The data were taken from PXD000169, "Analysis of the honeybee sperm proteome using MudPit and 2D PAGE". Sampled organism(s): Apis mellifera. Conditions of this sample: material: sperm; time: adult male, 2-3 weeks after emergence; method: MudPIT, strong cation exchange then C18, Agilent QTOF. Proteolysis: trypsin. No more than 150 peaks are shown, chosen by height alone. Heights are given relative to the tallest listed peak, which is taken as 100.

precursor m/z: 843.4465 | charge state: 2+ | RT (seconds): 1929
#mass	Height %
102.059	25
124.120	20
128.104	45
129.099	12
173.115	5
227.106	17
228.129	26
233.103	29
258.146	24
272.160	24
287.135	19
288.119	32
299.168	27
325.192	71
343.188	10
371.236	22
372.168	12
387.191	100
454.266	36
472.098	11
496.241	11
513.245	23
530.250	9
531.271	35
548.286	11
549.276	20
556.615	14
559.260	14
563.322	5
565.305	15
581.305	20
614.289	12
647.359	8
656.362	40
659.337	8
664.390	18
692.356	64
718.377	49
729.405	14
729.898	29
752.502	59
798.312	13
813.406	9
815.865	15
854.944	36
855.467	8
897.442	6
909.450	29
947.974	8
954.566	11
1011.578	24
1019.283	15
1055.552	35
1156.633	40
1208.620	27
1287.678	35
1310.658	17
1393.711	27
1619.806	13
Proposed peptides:
1) VEGLMTTVHAVTATQK [confident]
PTMs: none
Molecular formula: C72H124N20O24S
Theoretical neutral mass: 1684.8818 Da
Error: -2.0 ppm
Matched intensity: 30%
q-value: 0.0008
Taxon: Apis mellifera
Precursor neutral mass: 1684.878 Da
Cleavage: one end was not made by the enzyme
Peak labels: 692.356 -> y13-NH3++, 718.377 -> y7, 1156.633 -> y11, 531.271 -> y5-NH3, 1055.552 -> y10, 1287.678 -> y12, 1393.711 -> b14-H2O, 258.146 -> a3, 272.160 -> internal-AVT, 1310.658 -> b13, 729.405 -> y14++, 129.099 -> y1-H2O, 548.286 -> y5, 954.566 -> y9, 530.250 -> b5, 813.406 -> b8-H2O, 647.359 -> y6, 855.467 -> y8